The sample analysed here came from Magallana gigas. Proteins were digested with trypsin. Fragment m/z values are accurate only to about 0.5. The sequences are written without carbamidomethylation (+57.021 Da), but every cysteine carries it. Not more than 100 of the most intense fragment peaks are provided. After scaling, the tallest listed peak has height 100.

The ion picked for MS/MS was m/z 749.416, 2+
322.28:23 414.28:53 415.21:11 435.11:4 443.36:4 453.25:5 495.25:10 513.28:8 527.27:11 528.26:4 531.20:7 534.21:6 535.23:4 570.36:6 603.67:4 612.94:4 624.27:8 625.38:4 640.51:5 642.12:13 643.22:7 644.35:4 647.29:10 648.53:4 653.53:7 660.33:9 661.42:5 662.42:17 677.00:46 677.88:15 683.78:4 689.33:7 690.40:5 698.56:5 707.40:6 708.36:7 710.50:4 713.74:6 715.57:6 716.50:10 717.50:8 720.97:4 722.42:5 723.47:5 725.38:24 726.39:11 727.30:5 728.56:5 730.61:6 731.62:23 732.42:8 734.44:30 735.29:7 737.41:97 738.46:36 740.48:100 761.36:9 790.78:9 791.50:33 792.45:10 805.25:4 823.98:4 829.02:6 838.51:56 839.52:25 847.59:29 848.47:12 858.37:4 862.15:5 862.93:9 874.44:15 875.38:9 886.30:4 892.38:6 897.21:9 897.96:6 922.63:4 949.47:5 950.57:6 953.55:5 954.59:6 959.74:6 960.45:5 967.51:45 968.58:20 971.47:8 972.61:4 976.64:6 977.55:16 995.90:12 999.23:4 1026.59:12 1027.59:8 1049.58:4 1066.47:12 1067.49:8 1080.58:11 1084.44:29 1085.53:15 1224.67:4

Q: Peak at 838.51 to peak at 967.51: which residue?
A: A residue mass of 129.04, that of glutamate (E), matches the observed gap of 129.00.

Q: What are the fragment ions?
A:
414.28 → y_4
527.27 → y_5
640.51 → y_6
737.41 → y_7
838.51 → y_8
967.51 → y_9
1080.58 → y_10
662.42 → y_13^2+
531.20 → b_6
660.33 → b_7
761.36 → b_8
858.37 → b_9
971.47 → b_10
1084.44 → b_11
949.47 → y_9-H2O
950.57 → y_9-NH3
513.28 → b_6-H2O
953.55 → b_10-H2O
1066.47 → b_11-H2O
740.48 → p-H2O^2+
415.21 → y_4 M+1
528.26 → y_5 M+1
738.46 → y_7 M+1
839.52 → y_8 M+1
968.58 → y_9 M+1
972.61 → b_10 M+1
1067.49 → b_11-H2O M+1
1085.53 → b_11 M+1

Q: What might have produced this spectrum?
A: SSVGSLETPILPAAR [confident]

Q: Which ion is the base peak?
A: m/z 740.48 is assigned as p-H2O^2+, that is, the whole peptide after loss of water.

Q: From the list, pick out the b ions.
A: b6, b7, b8, b9, b10 and b11.

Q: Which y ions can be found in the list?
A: y4, y5, y6, y7, y8, y9, y10 and y13.